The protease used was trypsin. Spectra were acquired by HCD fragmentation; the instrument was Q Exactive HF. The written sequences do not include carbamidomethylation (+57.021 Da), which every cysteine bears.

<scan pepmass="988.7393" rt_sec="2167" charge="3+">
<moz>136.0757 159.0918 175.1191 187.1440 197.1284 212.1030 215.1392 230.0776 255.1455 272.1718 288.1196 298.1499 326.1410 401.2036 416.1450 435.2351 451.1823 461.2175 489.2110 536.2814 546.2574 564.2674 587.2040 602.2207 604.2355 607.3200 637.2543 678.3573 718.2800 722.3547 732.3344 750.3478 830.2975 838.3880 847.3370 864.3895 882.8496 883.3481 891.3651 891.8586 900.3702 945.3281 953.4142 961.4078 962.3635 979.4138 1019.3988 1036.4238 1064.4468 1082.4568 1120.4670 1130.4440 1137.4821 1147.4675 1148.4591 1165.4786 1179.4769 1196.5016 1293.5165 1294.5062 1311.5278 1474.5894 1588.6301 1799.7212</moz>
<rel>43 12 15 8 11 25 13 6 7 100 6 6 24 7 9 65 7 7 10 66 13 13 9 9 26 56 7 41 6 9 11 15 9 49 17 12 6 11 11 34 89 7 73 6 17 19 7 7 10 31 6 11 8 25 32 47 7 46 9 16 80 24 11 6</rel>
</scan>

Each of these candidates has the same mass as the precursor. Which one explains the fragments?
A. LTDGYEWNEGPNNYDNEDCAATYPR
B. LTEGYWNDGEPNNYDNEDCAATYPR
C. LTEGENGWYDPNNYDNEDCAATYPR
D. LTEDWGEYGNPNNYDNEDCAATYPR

Answer: B, LTEGYWNDGEPNNYDNEDCAATYPR.

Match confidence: 0.99
Peak annotations: 136.0757 is imm(Y); 159.0918 is imm(W); 175.1191 is y1; 187.1440 is a2; 197.1284 is b2-H2O; 212.1030 is int(PN); 215.1392 is b2; 230.0776 is int(ND); 255.1455 is y2-NH3; 272.1718 is y2; 288.1196 is int(TEG); 401.2036 is b4; 435.2351 is y3; 451.1823 is int(TEGY); 489.2110 is int(PNNY); 536.2814 is y4; 546.2574 is b5-H2O; 564.2674 is b5; 604.2355 is int(PNNYD); 607.3200 is y5; 678.3573 is y6; 718.2800 is int(PNNYDN); 722.3547 is a6; 732.3344 is b6-H2O; 750.3478 is b6; 838.3880 is y7; 864.3895 is b7; 891.3651 is y15-H2O^2; 891.8586 is y15-NH3^2; 900.3702 is y15^2; 953.4142 is y8; 961.4078 is b8-H2O; 979.4138 is b8; 1064.4468 is y9-H2O; 1082.4568 is y9; 1137.4821 is a10; 1147.4675 is b10-H2O; 1148.4591 is b10-NH3; 1165.4786 is b10; 1179.4769 is y10-NH3; 1196.5016 is y10; 1293.5165 is y11-H2O; 1294.5062 is y11-NH3; 1311.5278 is y11; 1474.5894 is y12; 1588.6301 is y13; 1799.7212 is y15